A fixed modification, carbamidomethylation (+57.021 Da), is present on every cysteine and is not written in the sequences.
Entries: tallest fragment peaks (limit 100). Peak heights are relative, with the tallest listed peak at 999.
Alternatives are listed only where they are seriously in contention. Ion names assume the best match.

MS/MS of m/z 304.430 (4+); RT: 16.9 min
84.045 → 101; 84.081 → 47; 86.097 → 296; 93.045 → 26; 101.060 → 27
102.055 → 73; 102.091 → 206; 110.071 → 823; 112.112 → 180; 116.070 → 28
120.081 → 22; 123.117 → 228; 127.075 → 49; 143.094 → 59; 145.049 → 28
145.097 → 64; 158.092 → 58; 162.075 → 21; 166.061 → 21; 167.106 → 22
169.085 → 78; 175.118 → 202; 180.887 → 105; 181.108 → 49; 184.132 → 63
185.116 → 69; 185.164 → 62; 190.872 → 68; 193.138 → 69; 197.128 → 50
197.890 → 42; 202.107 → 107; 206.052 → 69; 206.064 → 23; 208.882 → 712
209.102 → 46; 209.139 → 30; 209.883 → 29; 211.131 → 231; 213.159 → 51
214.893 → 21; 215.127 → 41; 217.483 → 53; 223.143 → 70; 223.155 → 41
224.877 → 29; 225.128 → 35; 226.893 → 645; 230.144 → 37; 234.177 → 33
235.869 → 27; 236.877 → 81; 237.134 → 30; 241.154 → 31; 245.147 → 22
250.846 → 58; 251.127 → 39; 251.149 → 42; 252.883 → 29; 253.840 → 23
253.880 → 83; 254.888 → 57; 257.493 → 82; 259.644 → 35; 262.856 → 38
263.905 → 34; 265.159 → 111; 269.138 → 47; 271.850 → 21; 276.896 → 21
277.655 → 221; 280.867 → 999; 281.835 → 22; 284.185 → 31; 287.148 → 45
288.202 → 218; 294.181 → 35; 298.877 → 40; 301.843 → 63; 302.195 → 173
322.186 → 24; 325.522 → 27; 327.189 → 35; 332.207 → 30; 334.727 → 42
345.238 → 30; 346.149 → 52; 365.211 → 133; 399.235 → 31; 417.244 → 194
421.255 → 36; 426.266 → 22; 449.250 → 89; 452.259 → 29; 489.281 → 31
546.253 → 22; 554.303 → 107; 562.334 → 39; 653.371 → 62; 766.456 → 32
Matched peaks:
imm. E-H2O	84.045
imm. L/I	86.097
imm. E	102.055
imm. H	110.071
a1	112.112
y1-NH3	158.092
y1	175.118
a2	213.159
b2-H2O	223.143
b4²⁺	225.128
b2	241.154
y4²⁺	277.655
y2	288.202
b3-H2O	294.181
y7³⁺	301.843
internal-AHL	322.186
y8³⁺	325.522
y5²⁺	327.189
y3-H2O	399.235
y3	417.244
a4	421.255
b4	449.250
y7²⁺	452.259
y4	554.303
b5	562.334
y5	653.371
y6	766.456
Suggested sequence: (+26.02)-ITAHLVHELR, probability 85%; or anything else, probability 15%
Mods: an acetaldehyde adduct on the N-terminus; Calculated mass: 1213.6931 Da; Share of listed intensity explained: 34%; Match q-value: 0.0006; Neutral mass: 1213.691 Da; Stretches of unproven order: I1-T2

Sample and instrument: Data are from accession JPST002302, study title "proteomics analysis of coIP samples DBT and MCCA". The sample is from Mus musculus. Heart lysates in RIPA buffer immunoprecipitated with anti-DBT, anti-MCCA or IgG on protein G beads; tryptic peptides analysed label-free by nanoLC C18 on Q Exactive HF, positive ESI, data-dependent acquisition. Sample details: treatment: anti-MCCA antibody pull-down. The proteins had been digested by trypsin. How were the ions fragmented? By HCD.